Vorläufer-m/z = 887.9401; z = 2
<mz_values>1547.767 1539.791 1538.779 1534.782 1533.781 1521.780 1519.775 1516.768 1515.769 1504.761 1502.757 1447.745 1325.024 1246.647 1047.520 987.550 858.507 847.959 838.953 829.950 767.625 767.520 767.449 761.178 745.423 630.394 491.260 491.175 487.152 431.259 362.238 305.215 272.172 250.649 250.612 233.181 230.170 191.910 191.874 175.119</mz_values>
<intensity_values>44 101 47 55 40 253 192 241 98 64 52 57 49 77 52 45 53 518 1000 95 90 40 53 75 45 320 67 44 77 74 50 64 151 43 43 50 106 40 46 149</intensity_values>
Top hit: (tmtpro)-GS(ph)MQELDTLAGLR [99%]
Mods: a TMTpro tag on the N-terminus and phosphorylation on S2
Elemental formula: C65[13C]7H125N18[15N]2O27PS
Error: -0.0 ppm
Bond coverage: 7 of 12
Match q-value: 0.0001
From protein: A-type voltage-gated potassium channel KCND1 (Kcnd1, Q03719)
Protein's organism: Mus musculus
Matched peaks: 175.119 is y1; 305.215 is whole tag; 362.238 is b1; 431.259 is b2-98; 630.394 is y6; 745.423 is y7; 838.953 is parent-98^2; 858.507 is y8; 987.550 is y9; 1047.520 is b7-98; 1246.647 is y11

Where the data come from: The analysed material came from Mus musculus. The sample: material: whole brain; time: postnatal day 21; extract: phosphopeptide immunoaffinity enrichment. Proteolytic enzyme: trypsin. Setup: Orbitrap Fusion, HCD.